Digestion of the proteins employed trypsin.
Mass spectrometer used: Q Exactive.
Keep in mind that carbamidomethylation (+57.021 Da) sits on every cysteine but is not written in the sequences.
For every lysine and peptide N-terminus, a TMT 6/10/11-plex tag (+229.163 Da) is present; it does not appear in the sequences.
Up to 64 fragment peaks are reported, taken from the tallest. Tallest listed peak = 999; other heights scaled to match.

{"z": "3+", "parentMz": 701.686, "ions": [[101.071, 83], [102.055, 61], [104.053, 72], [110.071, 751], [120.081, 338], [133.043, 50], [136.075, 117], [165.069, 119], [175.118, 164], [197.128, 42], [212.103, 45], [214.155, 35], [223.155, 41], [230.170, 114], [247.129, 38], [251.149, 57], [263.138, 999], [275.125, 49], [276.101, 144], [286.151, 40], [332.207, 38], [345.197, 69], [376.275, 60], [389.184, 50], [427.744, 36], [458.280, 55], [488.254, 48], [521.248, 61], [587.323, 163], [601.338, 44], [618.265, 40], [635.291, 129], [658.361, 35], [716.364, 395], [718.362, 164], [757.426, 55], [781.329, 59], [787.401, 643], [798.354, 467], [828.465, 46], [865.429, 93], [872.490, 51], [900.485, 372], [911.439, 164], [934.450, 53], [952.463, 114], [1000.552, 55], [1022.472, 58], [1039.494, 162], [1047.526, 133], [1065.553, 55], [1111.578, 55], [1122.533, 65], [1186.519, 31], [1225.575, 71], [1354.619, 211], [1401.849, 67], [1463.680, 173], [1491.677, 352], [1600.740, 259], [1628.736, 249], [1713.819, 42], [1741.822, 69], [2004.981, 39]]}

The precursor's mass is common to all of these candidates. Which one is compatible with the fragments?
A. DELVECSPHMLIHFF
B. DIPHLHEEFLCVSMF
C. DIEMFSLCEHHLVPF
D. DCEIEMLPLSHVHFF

Candidate C: DIEMFSLCEHHLVPF. Matches among the b and y ions: 2 for A, 2 for B, 13 for C and 1 for D.

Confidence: fairly confident, 90%
Peak labels:
102.055 → E immonium
104.053 → M immonium
110.071 → H immonium
120.081 → F immonium
133.043 → C(cam) immonium
197.128 → int VP
223.155 → int HL-CO
230.170 → intact tag
247.129 → int HH-CO
251.149 → int HL
263.138 → y2
275.125 → int HH
345.197 → b1
458.280 → b2
587.323 → b3
718.362 → b4
865.429 → b5
934.450 → b6-H2O
952.463 → b6
1047.526 → b7-H2O
1065.553 → b7
1225.575 → b8
1354.619 → b9
1463.680 → a10
1491.677 → b10
1600.740 → a11
1628.736 → b11
1713.819 → a12
1741.822 → b12